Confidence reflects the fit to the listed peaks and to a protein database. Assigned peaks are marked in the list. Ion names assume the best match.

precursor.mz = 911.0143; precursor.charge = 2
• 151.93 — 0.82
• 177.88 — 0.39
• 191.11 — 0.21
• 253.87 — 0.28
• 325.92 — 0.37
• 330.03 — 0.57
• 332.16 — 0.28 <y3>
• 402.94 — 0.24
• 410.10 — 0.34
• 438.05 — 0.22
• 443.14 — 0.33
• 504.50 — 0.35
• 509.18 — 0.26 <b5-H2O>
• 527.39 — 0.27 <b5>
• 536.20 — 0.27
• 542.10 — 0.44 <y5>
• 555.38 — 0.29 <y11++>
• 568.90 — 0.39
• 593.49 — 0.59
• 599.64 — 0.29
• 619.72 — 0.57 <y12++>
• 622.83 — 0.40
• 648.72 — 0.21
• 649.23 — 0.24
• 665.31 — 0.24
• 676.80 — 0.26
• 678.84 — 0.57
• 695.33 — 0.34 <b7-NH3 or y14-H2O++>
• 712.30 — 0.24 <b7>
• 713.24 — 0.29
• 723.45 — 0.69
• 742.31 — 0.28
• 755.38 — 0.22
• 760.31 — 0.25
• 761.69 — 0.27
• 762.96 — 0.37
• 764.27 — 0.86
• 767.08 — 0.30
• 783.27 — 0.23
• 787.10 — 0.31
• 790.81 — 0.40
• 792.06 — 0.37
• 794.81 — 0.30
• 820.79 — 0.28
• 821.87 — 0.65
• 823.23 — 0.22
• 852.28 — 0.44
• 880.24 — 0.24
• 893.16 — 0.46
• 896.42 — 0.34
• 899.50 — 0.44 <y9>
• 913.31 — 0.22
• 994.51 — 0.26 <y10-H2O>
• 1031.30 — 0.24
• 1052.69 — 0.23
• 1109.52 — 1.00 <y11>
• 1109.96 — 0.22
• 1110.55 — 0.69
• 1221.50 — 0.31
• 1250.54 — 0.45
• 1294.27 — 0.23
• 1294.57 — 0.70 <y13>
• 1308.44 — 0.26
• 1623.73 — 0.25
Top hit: VVNTLGQPIDGKGPINAK
Estimated confidence: good, 90%
Molecular formula: C80H137N23O25
Monoisotopic mass: 1820.0156 Da
Error: -0.9 ppm
Bond coverage: 6 of 17
Protein match: ATP synthase subunit alpha (atpA, Q0K5M5)
Protein's organism: Cupriavidus necator
Precursor neutral mass: 1820.014 Da
Residues whose order the peaks leave open: V1-L5, P8-I9, D10-G13, P14-I15, N16-K18

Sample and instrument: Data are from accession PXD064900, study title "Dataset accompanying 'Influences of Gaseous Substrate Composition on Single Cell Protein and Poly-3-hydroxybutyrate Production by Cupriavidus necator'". The specimen is from Cupriavidus necator H16. The proteins underwent trypsin digestion. Mass spectrometer used: Orbitrap Fusion Lumos. MS2 resolution: low (0.5 m/z tolerance).